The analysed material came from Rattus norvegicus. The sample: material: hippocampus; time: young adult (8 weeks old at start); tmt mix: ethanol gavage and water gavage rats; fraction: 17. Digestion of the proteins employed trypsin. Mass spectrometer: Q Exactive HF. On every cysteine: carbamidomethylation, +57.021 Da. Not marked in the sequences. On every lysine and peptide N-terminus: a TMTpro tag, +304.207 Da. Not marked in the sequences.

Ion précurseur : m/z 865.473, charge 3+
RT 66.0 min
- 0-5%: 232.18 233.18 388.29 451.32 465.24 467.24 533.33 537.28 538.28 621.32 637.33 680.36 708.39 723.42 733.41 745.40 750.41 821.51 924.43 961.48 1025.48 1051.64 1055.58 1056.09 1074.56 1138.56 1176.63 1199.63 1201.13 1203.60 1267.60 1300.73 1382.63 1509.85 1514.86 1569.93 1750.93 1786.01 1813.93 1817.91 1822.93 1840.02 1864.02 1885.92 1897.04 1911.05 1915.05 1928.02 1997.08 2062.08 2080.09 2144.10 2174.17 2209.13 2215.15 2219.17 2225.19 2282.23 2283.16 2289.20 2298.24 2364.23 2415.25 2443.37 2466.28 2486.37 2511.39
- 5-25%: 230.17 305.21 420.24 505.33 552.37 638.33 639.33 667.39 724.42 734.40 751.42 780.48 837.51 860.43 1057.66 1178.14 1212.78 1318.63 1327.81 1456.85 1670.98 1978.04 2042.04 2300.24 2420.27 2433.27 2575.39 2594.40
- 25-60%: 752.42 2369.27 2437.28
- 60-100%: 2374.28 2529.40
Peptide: DIM[Oxidation]EDTIEDKLDTK (99%)
Modified residues: oxidation on M3; Monoisotopic mass: 2593.3978 Da; Intensity explained: 25%; Source protein: Syntaxin-binding protein 1 (Stxbp1, P61765); Protein positions: 484-497; Neutral mass: 2593.397 Da
Peak identities: 451.32 = y1, 552.37 = y2, 667.39 = y3, 780.48 = y4, 1212.78 = y5, 1327.81 = y6, 1456.85 = y7, 1569.93 = y8, 1670.98 = y9, 1786.01 = y10, 1915.05 = y11, 2062.08 = y12, 420.24 = b1, 533.33 = b2, 680.36 = b3, 924.43 = b5, 1025.48 = b6, 1138.56 = b7, 1267.60 = b8, 1382.63 = b9, 1928.02 = b11, 2144.10 = b13, 1897.04 = y11-H2O, 745.40 = b4-CH4SO, 860.43 = b5-CH4SO, 961.48 = b6-CH4SO, 1074.56 = b7-CH4SO, 1203.60 = b8-CH4SO, 1318.63 = b9-CH4SO, 1750.93 = b10-CH4SO, 1864.02 = b11-CH4SO, 2080.09 = b13-CH4SO, 505.33 = a2, 2594.40 = precursor, 305.21 = whole tag